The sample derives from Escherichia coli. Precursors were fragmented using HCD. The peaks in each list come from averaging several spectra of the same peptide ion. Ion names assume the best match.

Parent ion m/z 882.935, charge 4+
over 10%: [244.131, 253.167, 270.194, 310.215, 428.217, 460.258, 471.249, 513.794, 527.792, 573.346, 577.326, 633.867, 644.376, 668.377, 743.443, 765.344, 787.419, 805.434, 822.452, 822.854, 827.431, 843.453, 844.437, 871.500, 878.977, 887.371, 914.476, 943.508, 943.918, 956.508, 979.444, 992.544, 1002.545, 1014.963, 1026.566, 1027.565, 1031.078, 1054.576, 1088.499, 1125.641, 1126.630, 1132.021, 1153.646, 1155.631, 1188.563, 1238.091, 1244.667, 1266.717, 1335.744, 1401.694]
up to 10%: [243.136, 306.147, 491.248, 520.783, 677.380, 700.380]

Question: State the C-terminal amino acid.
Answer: Arginine, written R.

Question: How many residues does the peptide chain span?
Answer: Number of residues: 30.

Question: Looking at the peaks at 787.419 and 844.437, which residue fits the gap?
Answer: Gap: 57.018 | Match: glycine (G) | Residue mass: 57.021

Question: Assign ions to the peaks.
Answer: 765.344 is y11(2+), 822.854 is y12(2+) +D, 887.371 is y13(2+) +E, 943.918 is y14(2+) +L, 979.444 is y15(2+) +A, 1014.963 is y16(2+) +A, 1088.499 is y17(2+) +F, 1132.021 is y18(2+) +S, 1188.563 is y19(2+) +L, 1238.091 is y20(2+) +V, 270.194 is b2 +LR, 700.380 is b6, 787.419 is b7 +S, 844.437 is b8 +G, 471.249 is b9(2+) +P, 1054.576 is b10 +L, 527.792 is b10(2+), 1153.646 is b11 +V, 577.326 is b11(2+), 1266.717 is b12 +L, 633.867 is b12(2+), 677.380 is b13(2+) +S, 253.167 is b2-NH3, 1335.744 is b13-H2O, 668.377 is b13-H2O(2+), 1026.566 is a10, 1125.641 is a11, 243.136 is LE internal, 306.147 is SFA internal, 310.215 is PLV internal, 1126.630 is a11+i

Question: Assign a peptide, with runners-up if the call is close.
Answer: LRPFGESGPLVLSFAALEDYYQEQGRDWER (99%)